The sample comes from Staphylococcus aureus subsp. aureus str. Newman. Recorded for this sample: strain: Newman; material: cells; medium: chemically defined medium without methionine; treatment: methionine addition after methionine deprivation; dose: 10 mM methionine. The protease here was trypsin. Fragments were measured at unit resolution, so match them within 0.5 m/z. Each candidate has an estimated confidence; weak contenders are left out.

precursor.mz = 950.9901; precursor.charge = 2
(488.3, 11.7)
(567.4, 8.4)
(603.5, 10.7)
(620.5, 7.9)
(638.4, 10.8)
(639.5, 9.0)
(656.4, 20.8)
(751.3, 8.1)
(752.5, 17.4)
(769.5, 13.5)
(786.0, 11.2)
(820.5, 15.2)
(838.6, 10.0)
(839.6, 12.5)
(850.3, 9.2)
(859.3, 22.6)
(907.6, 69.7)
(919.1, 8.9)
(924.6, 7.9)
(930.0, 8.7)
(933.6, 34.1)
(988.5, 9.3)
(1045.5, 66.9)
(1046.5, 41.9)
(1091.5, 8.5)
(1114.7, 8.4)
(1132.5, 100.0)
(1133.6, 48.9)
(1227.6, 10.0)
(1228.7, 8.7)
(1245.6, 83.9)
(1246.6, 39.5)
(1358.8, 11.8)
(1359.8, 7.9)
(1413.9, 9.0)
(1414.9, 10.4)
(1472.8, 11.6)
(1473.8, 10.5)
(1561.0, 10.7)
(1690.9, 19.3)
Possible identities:
- TTLLNILSGEDQQFEGK[Label:13C(6)15N(2)] (99%)
PTMs: a heavy SILAC label on K17 | Mass error: -0.7 ppm | Explained intensity: 69% | Backbone bonds with an ion: 9 of 16 | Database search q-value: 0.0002 | Neutral mass: 1899.966 Da
Peak identities:
488.3  y4
638.4  b6-H2O
656.4  b6
752.5  b7-NH3
769.5  b7
838.6  b8-H2O
839.6  b8-NH3
850.3  y15++
859.3  y7
988.5  y8
1045.5  y9
1046.5  y9 13C
1132.5  y10
1133.6  y10 13C
1227.6  y11-H2O
1228.7  y11-H2O 13C
1245.6  y11
1246.6  y11 13C
1358.8  y12
1359.8  y12 13C
1472.8  y13
1473.8  y13 13C